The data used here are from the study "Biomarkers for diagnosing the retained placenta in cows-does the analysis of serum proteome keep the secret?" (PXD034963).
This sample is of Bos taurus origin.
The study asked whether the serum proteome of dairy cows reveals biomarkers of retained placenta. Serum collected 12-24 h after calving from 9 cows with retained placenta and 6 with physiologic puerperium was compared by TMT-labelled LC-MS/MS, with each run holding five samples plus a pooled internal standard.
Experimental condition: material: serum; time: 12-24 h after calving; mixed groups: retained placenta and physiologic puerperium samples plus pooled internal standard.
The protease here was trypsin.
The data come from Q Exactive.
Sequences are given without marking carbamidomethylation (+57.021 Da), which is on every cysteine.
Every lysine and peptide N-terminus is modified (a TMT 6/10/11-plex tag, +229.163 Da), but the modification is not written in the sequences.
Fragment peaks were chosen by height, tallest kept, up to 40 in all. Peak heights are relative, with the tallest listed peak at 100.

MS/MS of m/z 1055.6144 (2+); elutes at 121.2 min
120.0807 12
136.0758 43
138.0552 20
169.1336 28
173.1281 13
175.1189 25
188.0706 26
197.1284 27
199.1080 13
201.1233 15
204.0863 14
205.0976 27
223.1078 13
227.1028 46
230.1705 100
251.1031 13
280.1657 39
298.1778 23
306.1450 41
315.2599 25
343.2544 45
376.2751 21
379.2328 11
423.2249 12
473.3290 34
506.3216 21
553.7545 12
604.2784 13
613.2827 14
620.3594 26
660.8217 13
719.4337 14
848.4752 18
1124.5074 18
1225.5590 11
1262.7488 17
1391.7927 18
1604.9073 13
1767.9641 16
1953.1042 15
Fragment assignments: 136.0758 Y immonium, 175.1189 y1, 230.1705 tag ion, 315.2599 a1, 343.2544 b1, 506.3216 b2, 620.3594 b3, 719.4337 b4, 848.4752 b5, 1262.7488 y12, 1391.7927 y13, 1604.9073 y15, 1767.9641 y16
Candidate peptides:
1. LYNVEATSYALLALLAR	high, 90%
Elemental formula: C95[13C]4H161N22[15N]O27
Mass error: +5.0 ppm
Cleavages seen: 6 of 16
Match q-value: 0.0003